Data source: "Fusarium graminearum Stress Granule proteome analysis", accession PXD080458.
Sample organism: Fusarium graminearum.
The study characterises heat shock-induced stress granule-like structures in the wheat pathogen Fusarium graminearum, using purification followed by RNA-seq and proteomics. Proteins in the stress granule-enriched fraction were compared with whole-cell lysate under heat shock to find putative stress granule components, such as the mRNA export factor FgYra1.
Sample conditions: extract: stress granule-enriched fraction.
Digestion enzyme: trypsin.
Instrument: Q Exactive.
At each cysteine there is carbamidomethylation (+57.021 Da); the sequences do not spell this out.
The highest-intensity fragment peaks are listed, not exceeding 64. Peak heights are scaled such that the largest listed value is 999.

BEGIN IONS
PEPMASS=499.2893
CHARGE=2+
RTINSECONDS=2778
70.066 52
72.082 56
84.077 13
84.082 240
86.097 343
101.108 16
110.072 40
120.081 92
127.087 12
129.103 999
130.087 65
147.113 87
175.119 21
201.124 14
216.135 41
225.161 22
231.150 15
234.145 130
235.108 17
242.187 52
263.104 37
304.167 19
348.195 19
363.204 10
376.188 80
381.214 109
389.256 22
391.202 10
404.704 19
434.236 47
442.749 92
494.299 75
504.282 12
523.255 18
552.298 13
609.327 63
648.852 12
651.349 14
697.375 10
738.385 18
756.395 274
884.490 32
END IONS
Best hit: LKFDIFSK
Est. probability: 99%
Other candidates: -
Chemical formula: C49H76N10O12 | Monoisotopic mass: 996.5644 Da | Error: -0.4 ppm | Matched intensity: 90% | Bond coverage: 7 of 7 | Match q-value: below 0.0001 | Source protein: 3-hydroxybutyryl-CoA dehydrogenase (FUG_LOCUS104036, A0A2H3FLK2) | Location: 126-133 | Organism: Gibberella zeae | Order not shown by the fragments: none
Matched peaks:
  147.113 y1
  234.145 y2
  381.214 y3
  494.299 y4
  609.327 y5
  756.395 y6
  884.490 y7
  442.749 y7^2+
  242.187 b2
  389.256 b3
  504.282 b4
  129.103 y1-H2O
  130.087 y1-NH3
  216.135 y2-H2O
  363.204 y3-H2O
  738.385 y6-H2O
  434.236 y7-NH3^2+
  225.161 b2-NH3
  235.108 int. FS
  263.104 int. FD
  348.195 int. IFS
  376.188 int. FDI
  523.255 int. FDIF
  84.082 imm K-NH3
  86.097 imm L/I
  101.108 imm K
  120.081 imm F